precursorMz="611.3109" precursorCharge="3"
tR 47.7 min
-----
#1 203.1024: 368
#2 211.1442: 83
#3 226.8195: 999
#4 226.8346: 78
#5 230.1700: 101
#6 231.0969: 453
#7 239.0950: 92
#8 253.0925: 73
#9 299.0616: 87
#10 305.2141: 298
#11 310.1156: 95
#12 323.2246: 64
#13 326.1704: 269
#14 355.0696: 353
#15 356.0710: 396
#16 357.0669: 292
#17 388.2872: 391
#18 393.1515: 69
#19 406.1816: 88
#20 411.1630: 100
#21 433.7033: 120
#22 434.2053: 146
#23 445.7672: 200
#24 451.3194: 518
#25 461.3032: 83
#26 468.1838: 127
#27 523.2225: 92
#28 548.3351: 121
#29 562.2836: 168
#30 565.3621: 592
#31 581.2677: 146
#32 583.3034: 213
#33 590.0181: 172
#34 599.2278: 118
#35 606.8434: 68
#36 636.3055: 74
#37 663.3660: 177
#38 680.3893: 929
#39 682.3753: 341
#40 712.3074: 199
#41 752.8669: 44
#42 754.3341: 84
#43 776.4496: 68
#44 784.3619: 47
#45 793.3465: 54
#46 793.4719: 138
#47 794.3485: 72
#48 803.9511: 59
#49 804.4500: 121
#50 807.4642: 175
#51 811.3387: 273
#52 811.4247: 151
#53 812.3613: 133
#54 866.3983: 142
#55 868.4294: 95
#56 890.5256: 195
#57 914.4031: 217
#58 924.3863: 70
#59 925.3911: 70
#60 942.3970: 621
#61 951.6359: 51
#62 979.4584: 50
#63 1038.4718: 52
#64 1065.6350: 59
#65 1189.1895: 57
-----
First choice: TEIGTHDGMPLDNK(+304.21) (confidence 99%)
Elemental formula: C71[13C]7H127N19[15N]2O27S
Bond coverage: 8 of 13
Protein's organism: Bdellovibrio bacteriovorus
Neutral mass: 1830.911 Da
Order taken from the database: T1-E2, I3-D7
Assignments: 451.3194 is y1, 565.3621 is y2, 680.3893 is y3, 793.4719 is y4, 890.5256 is y5, 445.7672 is y5^2, 231.0969 is b2, 754.3341 is b7, 406.1816 is b8^2, 942.3970 is b9, 548.3351 is y2-17, 663.3660 is y3-17, 776.4496 is y4-17, 326.1704 is b3-18, 793.3465 is b8-18, 924.3863 is b9-18, 203.1024 is a2, 914.4031 is a9, 310.1156 is int. HDG, 411.1630 is int. GTHD, 305.2141 is tag ion, 925.3911 is b9-18+i

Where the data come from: The digestion used trypsin. Instrument of acquisition: Orbitrap Fusion Lumos.